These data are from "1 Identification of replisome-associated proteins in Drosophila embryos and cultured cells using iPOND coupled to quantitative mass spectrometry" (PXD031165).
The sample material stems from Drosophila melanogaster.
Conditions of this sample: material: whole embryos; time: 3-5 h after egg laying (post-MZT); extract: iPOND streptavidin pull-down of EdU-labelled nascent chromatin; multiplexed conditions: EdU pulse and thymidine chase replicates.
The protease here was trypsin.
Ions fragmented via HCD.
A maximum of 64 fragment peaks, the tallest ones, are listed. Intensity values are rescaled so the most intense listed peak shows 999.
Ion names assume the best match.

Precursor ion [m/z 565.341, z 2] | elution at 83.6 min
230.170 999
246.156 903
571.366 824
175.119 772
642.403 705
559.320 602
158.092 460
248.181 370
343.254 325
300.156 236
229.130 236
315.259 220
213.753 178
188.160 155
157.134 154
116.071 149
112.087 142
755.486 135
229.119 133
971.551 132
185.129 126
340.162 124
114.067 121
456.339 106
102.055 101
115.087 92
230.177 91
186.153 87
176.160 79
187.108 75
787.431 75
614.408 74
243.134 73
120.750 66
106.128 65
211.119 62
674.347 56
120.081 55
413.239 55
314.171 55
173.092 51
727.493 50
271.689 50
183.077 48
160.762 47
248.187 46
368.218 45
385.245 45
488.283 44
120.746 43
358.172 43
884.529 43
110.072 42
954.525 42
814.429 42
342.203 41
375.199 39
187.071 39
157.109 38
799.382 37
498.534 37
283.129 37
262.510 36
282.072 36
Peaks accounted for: 102.06 -> E immonium, 112.09 -> R-NH3 immonium, 157.11 -> y(1)-H2O, 157.13 -> AL-CO internal, 158.09 -> y(1)-NH3, 175.12 -> y(1), 185.13 -> AL internal, 187.07 -> DA internal, 229.12 -> LD internal, 229.13 -> y(2)-NH3, 230.17 -> tag ion, 243.13 -> LE internal, 246.16 -> y(2), 300.16 -> LDA internal, 314.17 -> ALE internal, 315.26 -> a(1), 343.25 -> b(1), 358.17 -> y(3)-NH3, 375.20 -> y(3), 413.24 -> LDAL internal, 456.34 -> b(2), 488.28 -> y(4), 559.32 -> y(5), 571.37 -> b(3), 614.41 -> a(4), 642.40 -> b(4), 674.35 -> y(6), 727.49 -> a(5), 755.49 -> b(5), 787.43 -> y(7), 884.53 -> b(6)
Interpretation: [TMT6plex]-LLDALEAR (prob. 99%)
Formula: C47[13C]4H89N12[15N]O15
Bond coverage: 7 of 7
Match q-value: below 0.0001
Protein match: Bromodomain-containing protein homolog (Br140, Q7JVP4)
Location: 623-630
Taxon: Drosophila melanogaster